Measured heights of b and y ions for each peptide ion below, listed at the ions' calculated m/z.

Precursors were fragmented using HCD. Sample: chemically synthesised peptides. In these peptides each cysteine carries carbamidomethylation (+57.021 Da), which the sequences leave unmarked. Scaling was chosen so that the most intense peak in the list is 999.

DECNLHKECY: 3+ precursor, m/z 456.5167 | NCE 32
182.081 / 735 <y1>
245.077 / 459 <b2>
342.112 / 620 <y2>
368.658 / 368 <y5++>
405.107 / 34 <b3>
425.200 / 310 <y6++>
449.198 / 138 <b7++>
471.154 / 34 <y3>
482.221 / 471 <y7++>
513.719 / 57 <b8++>
562.237 / 999 <y8++>
599.249 / 597 <y4>
626.758 / 92 <y9++>
736.308 / 632 <y5>
849.392 / 149 <y6>
963.435 / 69 <y7>

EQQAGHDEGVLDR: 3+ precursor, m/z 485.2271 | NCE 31
175.119 / 483 <y1>
202.119 / 48 <y3++>
258.108 / 113 <b2>
290.146 / 210 <y2>
403.230 / 838 <y3>
470.728 / 628 <y8++>
499.239 / 854 <y9++>
502.298 / 113 <y4>
534.757 / 999 <y10++>
559.320 / 548 <y5>
598.786 / 177 <y11++>
688.362 / 419 <y6>
803.389 / 741 <y7>
940.448 / 32 <y8>
997.470 / 97 <y9>

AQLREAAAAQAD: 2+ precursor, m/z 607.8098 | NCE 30
134.045 / 230 <y1>
200.103 / 490 <b2>
205.082 / 350 <y2>
313.187 / 10 <b3>
333.140 / 110 <y3>
335.188 / 20 <b6++>
370.706 / 170 <b7++>
404.178 / 40 <y4>
406.225 / 519 <b8++>
441.743 / 430 <b9++>
469.288 / 50 <b4>
475.215 / 10 <y5>
505.773 / 140 <b10++>
541.291 / 160 <b11++>
598.331 / 40 <b5>
669.368 / 150 <b6>
740.405 / 450 <b7>
811.442 / 999 <b8>
882.479 / 839 <b9>
902.433 / 20 <y9>
1010.538 / 410 <b10>
1015.517 / 40 <y10>

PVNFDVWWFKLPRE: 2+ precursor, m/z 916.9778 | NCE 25
148.060 / 30 <y1>
197.128 / 180 <b2>
311.171 / 380 <b3>
401.214 / 999 <y3>
458.240 / 140 <b4>
514.298 / 759 <y4>
573.267 / 609 <b5>
630.848 / 50 <y9++>
642.393 / 350 <y5>
672.335 / 400 <b6>
761.896 / 100 <y11++>
789.462 / 450 <y6>
818.917 / 929 <y12++>
843.451 / 100 <b13++>
858.414 / 260 <b7>
868.451 / 290 <y13++>
975.541 / 539 <y7>
1044.494 / 150 <b8>
1161.620 / 739 <y8>
1191.562 / 100 <b9>
1260.689 / 450 <y9>
1319.657 / 200 <b10>
1375.716 / 240 <y10>
1432.741 / 280 <b11>
1522.784 / 130 <y11>
1636.827 / 100 <y12>

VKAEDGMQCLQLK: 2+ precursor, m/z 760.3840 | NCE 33
147.113 / 260 <y1>
228.171 / 539 <b2>
260.197 / 310 <y2>
299.208 / 230 <b3>
388.255 / 200 <y3>
428.250 / 80 <b4>
430.203 / 20 <b8++>
489.249 / 30 <y8++>
501.340 / 160 <y4>
510.218 / 50 <b9++>
543.277 / 210 <b5>
566.760 / 20 <b10++>
600.299 / 20 <b6>
630.789 / 20 <b11++>
646.802 / 10 <y11++>
661.370 / 260 <y5>
710.850 / 599 <y12++>
731.339 / 50 <b7>
789.429 / 160 <y6>
859.398 / 70 <b8>
977.491 / 509 <y8>
1019.428 / 60 <b9>
1092.518 / 370 <y9>
1132.513 / 70 <b10>
1221.560 / 350 <y10>
1260.571 / 90 <b11>
1292.597 / 999 <y11>
1373.655 / 30 <b12>
1420.692 / 20 <y12>